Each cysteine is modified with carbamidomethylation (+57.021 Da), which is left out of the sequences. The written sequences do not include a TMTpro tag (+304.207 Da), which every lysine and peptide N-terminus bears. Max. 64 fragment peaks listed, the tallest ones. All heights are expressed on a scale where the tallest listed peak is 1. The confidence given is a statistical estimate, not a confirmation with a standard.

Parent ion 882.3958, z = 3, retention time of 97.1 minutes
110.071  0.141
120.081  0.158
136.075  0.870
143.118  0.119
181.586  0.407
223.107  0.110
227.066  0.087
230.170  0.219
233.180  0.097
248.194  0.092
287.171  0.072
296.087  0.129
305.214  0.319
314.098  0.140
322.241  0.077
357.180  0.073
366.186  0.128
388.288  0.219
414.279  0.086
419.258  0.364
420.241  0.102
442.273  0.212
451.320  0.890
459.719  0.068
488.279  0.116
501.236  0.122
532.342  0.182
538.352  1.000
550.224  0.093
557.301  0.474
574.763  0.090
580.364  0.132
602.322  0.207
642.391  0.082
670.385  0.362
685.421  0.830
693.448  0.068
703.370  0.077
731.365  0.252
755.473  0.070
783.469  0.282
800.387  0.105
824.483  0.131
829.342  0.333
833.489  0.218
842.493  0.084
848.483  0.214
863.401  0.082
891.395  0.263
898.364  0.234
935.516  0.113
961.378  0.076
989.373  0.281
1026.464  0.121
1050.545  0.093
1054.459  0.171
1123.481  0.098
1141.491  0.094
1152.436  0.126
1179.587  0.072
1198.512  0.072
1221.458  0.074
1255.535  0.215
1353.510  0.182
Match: NS(+79.97)NECYSGGIEDSYFSK
Chance of being right: 0.99
Next best: none
Modified residues: phosphorylation on S2 | Elemental formula: C98[13C]14H168N23[15N]4O42PS | Matched intensity: 57% | Protein's organism: Plasmodium falciparum | Order not fixed by the main ion series: S2-E4, S7-G9
Peaks accounted for: [(451.32, "y1+"), (538.35, "y2+"), (685.42, "y3+"), (848.48, "y4+"), (935.52, "y5+"), (1050.55, "y6+"), (1179.59, "y7+"), (419.26, "b1+"), (829.34, "b4+"), (989.37, "b5+"), (1152.44, "b6+"), (1353.51, "b9+"), (488.28, "b2-H3PO4+"), (602.32, "b3-H3PO4+"), (731.37, "b4-H3PO4+"), (891.40, "b5-H3PO4+"), (1054.46, "b6-H3PO4+"), (1141.49, "b7-H3PO4+"), (1221.46, "b7-H2O+"), (1198.51, "b8-H3PO4+"), (1255.54, "b9-H3PO4+"), (961.38, "a5+"), (357.18, "internal-GGIE"), (120.08, "immonium F"), (136.08, "immonium Y"), (305.21, "intact tag")]

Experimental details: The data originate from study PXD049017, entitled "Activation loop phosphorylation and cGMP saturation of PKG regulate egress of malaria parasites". Source organism: Plasmodium falciparum 3D7. Recorded for this sample: strain: 3D7; material: schizonts; treatment: compound 2 for 2 h then washout for 15 min; extract: phosphopeptides (SMOAC TiO2 and Fe-NTA), high pH reversed-phase fraction; tmt mix: PKG-GFP control, pkg T695A and pkg T695E lines (rapamycin treated), 3 biological x 2 technical replicates; fraction: 4. Proteolytic enzyme: trypsin. The spectra come from Orbitrap Eclipse, and fragmentation was by HCD.